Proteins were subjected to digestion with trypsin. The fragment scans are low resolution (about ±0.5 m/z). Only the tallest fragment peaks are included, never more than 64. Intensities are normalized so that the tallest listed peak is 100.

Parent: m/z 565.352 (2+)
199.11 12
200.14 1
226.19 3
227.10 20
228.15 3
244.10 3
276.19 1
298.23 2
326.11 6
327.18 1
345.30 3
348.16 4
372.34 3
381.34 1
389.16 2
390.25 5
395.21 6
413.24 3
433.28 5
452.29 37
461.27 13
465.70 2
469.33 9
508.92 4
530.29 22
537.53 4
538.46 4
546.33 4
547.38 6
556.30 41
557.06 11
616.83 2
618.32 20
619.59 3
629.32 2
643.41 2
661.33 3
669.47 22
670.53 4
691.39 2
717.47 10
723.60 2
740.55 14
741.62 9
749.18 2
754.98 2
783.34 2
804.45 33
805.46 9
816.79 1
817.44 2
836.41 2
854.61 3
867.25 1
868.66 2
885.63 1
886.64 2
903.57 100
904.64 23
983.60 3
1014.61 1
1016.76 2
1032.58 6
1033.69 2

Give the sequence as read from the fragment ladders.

For the precursor at m/z 565.352 in charge state 2+, the neutral mass is 1128.689 Da.

y ions read from the C-terminal end; the starting point is water plus a proton (19.018):
y2 244.10: +225.08 = a gap consistent with K/Q + P
y4 469.33: +225.23 = a gap consistent with K/Q + P
y6 669.47: +200.14 = a gap consistent with A + E, or L/I + S, or T + V
y7 740.55: +71.08 = A
y8 903.57: +163.02 = Y
y9 1016.76: +113.19 = L/I
Last y ion to MH+: 112.94 = L/I

For the b series, read from the N-terminus and start from a proton (1.007):
b2 227.10: +226.09 = a gap consistent with E + P, or L/I + L/I
b3 390.25: +163.15 = Y
b4 461.27: +71.02 = A
b6 661.33: +200.06 = a gap consistent with A + E, or L/I + S, or T + V
b8 886.64: +225.31 = a gap consistent with K/Q + P
b9 983.60: +96.96 = P
Subtracting water and the last b ion from MH+: 128.09 = K/Q

These singly charged ions give only part of the sequence: LLYA(200.06 Da)(225.31 Da)P(K/Q). L is written for L/I.

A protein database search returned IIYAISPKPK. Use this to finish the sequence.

The gap of 200.06 is IS, calculated 200.116.
The gap of 225.31 is PK, calculated 225.148.
Total: 1128.691 Da calculated, 1128.689 Da from the precursor.

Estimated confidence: 0.99
Fragment matches:
199.11,a2
226.19,y2-H2O
227.10,b2
244.10,y2
390.25,b3
433.28,a4
452.29,y8 2+
461.27,b4
469.33,y4
508.92,y9 2+
546.33,a5
643.41,b6-H2O
661.33,b6
669.47,y6
670.53,y6 iso1
740.55,y7
886.64,b8
903.57,y8
904.64,y8 iso1
983.60,b9
1016.76,y9